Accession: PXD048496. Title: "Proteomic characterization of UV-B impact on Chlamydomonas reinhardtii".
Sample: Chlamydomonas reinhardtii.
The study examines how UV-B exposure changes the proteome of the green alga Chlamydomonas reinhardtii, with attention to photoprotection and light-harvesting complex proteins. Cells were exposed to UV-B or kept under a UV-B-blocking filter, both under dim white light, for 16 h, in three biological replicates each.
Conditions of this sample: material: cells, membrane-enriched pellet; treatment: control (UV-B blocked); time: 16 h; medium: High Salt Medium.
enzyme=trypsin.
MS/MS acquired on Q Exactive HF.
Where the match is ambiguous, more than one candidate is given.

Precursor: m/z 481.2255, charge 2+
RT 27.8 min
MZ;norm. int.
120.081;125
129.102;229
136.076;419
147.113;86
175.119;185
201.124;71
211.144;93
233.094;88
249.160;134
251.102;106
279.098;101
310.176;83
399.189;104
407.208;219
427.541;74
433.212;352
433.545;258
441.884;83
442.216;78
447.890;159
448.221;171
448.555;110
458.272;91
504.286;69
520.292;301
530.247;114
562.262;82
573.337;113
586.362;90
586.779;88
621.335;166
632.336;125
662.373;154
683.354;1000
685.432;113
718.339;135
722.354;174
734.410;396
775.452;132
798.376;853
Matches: {"YDYLTMR": 0.99}
Mods: none
Formula: C43H64N10O13S
Calculated mass: 960.4375 Da
Precursor error: -1.1 ppm
Observed mass: 960.436 Da
Fragment matches: y5 (683.354), y6 (798.376), Y immonium (136.076), y4 (520.292), y3 (407.208), y1 (175.119), a2 (251.102), b2 (279.098), int. TM (233.094)